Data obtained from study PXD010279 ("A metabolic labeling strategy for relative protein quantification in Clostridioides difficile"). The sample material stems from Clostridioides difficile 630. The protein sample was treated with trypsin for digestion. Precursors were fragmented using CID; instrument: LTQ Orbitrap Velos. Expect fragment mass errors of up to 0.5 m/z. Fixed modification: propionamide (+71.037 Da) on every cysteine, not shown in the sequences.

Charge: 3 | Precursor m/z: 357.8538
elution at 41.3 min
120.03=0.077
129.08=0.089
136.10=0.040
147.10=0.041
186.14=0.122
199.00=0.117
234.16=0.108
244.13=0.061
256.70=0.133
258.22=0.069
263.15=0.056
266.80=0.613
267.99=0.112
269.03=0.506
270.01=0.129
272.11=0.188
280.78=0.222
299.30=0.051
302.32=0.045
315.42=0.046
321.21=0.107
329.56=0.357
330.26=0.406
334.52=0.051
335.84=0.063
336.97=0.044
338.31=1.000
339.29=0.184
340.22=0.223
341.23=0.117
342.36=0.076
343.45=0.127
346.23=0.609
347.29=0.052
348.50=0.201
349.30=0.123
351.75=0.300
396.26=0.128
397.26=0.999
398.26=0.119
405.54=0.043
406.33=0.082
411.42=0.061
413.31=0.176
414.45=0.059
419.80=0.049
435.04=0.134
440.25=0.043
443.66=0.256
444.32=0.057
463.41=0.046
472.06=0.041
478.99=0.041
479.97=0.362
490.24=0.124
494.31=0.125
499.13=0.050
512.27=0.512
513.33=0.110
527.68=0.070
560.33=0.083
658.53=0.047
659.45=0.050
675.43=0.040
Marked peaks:
* 338.31 = b6^2
* 397.26 = y3
* 512.27 = y4
* 330.26 = y5^2
* 443.66 = y7^2
* 280.78 = b5^2
* 413.31 = b4
* 256.70 = y4^2
* 186.14 = b2
* 398.26 = y3+i
* 513.33 = y4+i
* 234.16 = y2
* 129.08 = y1-H2O
* 560.33 = b5
* 120.03 = F immonium
* 414.45 = b4+i
* 299.30 = b3
* 659.45 = y5
* 419.80 = b7^2
* 463.41 = b8^2
* 147.10 = y1
* 675.43 = b6
* 136.10 = Y immonium
Sequence: GKINFDYSK
Assignment confidence: 0.99
PTMs: none; Elemental formula: C49H74N12O15; Calculated mass: 1070.5397 Da; Mass error: -0.1 ppm; Matched intensity: 44%; Bonds covered: 7 of 8; Species: Clostridioides difficile; Measured neutral mass: 1070.540 Da; Residues the ladder does not order: G1-K2